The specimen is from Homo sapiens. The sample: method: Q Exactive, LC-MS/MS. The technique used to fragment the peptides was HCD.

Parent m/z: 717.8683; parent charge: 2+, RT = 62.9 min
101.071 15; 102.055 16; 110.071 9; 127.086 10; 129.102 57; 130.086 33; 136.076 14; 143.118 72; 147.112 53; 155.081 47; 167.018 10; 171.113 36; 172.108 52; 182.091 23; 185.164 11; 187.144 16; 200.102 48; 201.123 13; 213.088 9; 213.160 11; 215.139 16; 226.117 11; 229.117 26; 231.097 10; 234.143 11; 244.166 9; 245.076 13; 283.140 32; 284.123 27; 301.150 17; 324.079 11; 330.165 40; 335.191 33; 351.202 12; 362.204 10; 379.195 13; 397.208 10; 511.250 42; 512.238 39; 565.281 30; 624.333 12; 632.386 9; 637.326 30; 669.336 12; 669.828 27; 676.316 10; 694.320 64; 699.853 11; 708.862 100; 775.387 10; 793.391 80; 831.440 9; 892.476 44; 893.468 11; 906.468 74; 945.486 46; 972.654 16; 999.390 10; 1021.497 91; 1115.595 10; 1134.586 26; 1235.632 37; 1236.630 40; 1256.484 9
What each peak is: 147.11 y1 +K, 234.14 y2 +S, 335.19 y3 +T, 565.28 y5 +TE, 694.32 y6 +E, 793.39 y7 +V, 906.47 y8 +I, 1021.50 y9 +D, 511.25 y9++, 1134.59 y10 +L, 1235.63 y11 +T, 200.10 b2 +QA, 301.15 b3 +T, 129.10 y1-H2O, 130.09 y1-NH3, 676.32 y6-H2O, 775.39 y7-H2O, 182.09 b2-H2O, 283.14 b3-H2O, 284.12 b3-NH3, 512.24 b5-NH3, 624.33 b6-H2O, 101.07 a1, 172.11 a2, 708.86 p-H2O++, 185.16 int. IV-CO, 187.14 int. TL-CO, 201.12 int. LD-CO, 213.09 int. ET-H2O, 213.16 int. IV, 215.14 int. TL, 229.12 int. LD, 231.10 int. ET, 330.17 int. TLD, 102.06 E immonium, 1236.63 y11 isotope
Candidates:
  QATLDIVETETSK [0.99]
Precursor error: -2.0 ppm
Intensity explained: 70%
Cleavages seen: 10 of 12
Precursor neutral mass: 1433.722 Da
Residues whose order the peaks leave open: Q1-A2, T9-E10